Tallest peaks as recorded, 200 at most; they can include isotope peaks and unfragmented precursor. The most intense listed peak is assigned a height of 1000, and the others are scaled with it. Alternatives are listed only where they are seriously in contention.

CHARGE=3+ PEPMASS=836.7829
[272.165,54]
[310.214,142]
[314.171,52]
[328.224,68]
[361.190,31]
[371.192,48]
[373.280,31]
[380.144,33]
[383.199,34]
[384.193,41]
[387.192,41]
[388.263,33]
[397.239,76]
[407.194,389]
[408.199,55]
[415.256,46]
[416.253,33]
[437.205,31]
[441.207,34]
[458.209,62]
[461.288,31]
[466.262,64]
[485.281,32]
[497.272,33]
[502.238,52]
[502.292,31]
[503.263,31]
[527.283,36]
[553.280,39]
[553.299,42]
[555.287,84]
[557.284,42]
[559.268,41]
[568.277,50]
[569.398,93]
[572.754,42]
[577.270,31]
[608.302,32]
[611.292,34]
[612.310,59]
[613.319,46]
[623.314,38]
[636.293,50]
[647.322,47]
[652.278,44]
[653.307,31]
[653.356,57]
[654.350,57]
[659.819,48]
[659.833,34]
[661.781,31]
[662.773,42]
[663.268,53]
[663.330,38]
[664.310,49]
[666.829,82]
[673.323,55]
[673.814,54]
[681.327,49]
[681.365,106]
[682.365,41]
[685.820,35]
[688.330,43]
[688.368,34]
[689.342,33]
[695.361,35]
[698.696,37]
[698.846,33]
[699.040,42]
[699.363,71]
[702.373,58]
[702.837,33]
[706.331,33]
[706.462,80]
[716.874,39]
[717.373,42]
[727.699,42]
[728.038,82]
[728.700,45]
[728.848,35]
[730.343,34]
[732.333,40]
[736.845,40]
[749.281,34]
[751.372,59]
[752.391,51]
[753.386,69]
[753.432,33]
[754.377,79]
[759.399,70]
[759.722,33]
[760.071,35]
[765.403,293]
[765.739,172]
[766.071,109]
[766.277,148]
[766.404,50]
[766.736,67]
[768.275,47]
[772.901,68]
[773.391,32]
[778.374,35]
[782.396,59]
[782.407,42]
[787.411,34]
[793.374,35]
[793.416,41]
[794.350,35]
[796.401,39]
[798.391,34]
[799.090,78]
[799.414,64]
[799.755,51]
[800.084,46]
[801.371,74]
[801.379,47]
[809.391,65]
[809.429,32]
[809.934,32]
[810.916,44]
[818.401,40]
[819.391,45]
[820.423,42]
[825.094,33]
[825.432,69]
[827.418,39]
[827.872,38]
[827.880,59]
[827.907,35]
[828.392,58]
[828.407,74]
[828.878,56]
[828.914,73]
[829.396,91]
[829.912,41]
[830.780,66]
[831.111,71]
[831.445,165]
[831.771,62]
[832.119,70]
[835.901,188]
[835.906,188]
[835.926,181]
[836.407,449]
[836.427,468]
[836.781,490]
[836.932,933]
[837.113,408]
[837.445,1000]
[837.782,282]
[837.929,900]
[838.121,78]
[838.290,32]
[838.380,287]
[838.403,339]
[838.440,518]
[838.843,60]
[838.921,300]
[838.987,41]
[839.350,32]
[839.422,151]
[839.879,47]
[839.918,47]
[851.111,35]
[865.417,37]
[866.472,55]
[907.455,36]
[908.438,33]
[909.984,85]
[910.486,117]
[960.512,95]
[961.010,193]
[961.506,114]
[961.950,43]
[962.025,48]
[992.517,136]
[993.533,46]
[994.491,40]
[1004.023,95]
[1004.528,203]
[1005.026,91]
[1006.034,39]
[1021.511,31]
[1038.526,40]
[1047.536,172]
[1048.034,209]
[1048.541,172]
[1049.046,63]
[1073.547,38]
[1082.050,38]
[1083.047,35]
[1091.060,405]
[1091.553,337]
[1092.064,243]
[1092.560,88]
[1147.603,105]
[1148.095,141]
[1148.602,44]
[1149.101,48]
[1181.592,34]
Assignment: LTISSSTSNNSFHIQNAHPVILK (confidence 90%)
Calculated mass: 2507.3132 Da
Backbone bonds with an ion: 12 of 22
Source protein: Lipoprotein (DWW04_02480, A0A0K2HDP7)
Taxon: Phocaeicola dorei
Order taken from the database: N9-Q15, N16-A17, P19-V20, I21-K23
Fragment annotation: 837.445: precursor^3+ 13C2; 836.781: precursor^3+; 837.113: precursor^3+ 13C; 1091.060: y20^2+; 1091.553: y20^2+ 13C; 765.403: y21^3+; 837.782: precursor^3+ 13C3; 1092.064: y20^2+ 13C2; 1048.034: y19^2+ 13C; 1004.528: y18^2+ 13C; 961.010: y17^2+ 13C; 1047.536: y19^2+; 765.739: y21^3+ 13C; 1048.541: y19^2+ 13C2; 831.445: precursor-H2O^3+ 13C2; 310.214: b3-H2O; 1148.095: y21^2+ 13C; 910.486: y16^2+ 13C; 961.506: y17^2+ 13C2; 766.071: y21^3+ 13C2; 1147.603: y21^2+; 960.512: y17^2+; 1004.023: y18^2+; 569.398: y5; 1005.026: y18^2+ 13C2; 1092.560: y20^2+ 13C3; 909.984: y16^2+; 706.462: y6; 799.090: y22^3+; 397.239: b4-H2O; 831.111: precursor-H2O^3+ 13C; 759.399: b8-H2O; 328.224: b3; 830.780: precursor-H2O^3+; 809.391: b15^2+; 1049.046: y19^2+ 13C3; 866.472: y15^2+; 766.404: y21^3+ 13C3; 1149.101: y21^2+ 13C3; 415.256: b4; 1148.602: y21^2+ 13C2; 961.950: b18-NH3^2+; 736.845: b14-NH3^2+; 1038.526: y19-H2O^2+; 1082.050: y20-H2O^2+; 373.280: y3; 502.292: b5

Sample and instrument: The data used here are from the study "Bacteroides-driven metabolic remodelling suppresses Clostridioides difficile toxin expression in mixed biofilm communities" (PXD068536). Taxonomy: Phocaeicola dorei CL02T00C15. Sample conditions: strain: CL02T00C15; medium: SAB+ broth. The proteins had been digested by trypsin. Instrument = timsTOF Pro.